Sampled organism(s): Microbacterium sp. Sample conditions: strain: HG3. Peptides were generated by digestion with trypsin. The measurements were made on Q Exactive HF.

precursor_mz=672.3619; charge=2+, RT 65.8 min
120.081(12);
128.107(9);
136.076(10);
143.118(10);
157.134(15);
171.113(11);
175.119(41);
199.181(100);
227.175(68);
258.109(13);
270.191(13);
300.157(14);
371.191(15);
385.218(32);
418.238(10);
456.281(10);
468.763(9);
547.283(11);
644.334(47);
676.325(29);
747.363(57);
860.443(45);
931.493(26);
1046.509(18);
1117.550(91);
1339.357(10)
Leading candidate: LLADALAEEATAR
Reliability: almost certain, 99%
Molecular formula: C57H98N16O21; Calculated monoisotopic mass: 1342.7092 Da; Precursor mass error: +0.0 ppm; Explained intensity: 74%; Precursor neutral mass: 1342.709 Da
Ions assigned: 175.119 y(1) | 199.181 a(2) | 227.175 b(2) | 258.109 int ADA | 300.157 int LAD | 371.191 int LADA | 418.238 y(4) | 547.283 y(5) | 676.325 y(6) | 747.363 y(7) | 860.443 y(8) | 931.493 y(9) | 1046.509 y(10) | 1117.550 y(11)